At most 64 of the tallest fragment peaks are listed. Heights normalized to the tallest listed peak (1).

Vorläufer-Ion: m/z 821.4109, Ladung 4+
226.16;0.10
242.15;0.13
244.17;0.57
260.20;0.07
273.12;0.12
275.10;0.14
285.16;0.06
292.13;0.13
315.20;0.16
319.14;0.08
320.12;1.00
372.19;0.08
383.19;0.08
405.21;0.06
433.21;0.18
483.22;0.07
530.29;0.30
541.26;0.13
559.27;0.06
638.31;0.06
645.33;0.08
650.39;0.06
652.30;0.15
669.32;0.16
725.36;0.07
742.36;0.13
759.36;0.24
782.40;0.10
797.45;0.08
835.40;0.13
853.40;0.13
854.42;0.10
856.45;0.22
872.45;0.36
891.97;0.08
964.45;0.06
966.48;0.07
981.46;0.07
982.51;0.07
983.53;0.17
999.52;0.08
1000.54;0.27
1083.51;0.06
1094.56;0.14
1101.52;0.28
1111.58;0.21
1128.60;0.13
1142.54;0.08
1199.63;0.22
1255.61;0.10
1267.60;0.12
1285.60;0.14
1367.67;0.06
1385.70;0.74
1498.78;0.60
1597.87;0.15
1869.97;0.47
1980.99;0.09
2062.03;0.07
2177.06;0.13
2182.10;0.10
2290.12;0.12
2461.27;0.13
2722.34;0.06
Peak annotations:
mz,ion
244.17,y2 +PK
315.20,y3 +A
530.29,y5 +SQ
759.36,y7 +ND
872.45,y8 +L
1000.54,y9 +K
1128.60,y10 +Q
1199.63,y11 +A
1385.70,y13 +GE
1498.78,y14 +L
856.45,y16++ +NV
891.97,y17++ +A
1869.97,y18 +S
999.52,y19++ +Q
2182.10,y21 +PS
319.14,b3 +NGF
1101.52,b10
1285.60,b12 +PS
226.16,y2-H2O
1980.99,y19-NH3
2722.34,y26-H2O
725.36,b7-H2O
1083.51,b10-H2O
1267.60,b12-H2O
273.12,int. SAN
285.16,int. ANV
372.19,int. SANV
Rank 1: NGFIQ[Ammonia-loss]SLKDDPSQSANVLGEAQKLNDSQAPK
Match probability: 0.65
Next best: none

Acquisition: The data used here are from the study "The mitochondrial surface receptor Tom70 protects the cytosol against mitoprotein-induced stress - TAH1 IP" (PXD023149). This sample is of Saccharomyces cerevisiae origin. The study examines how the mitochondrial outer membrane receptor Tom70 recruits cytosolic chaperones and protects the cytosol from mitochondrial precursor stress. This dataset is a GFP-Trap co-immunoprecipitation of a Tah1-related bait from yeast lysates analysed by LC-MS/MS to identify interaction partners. Sample conditions: material: cell lysate; extract: GFP-Trap immunoprecipitate. The protease here was trypsin. Run on Q Exactive HF. The software merged each recognised isotope cluster into one peak at charge 1.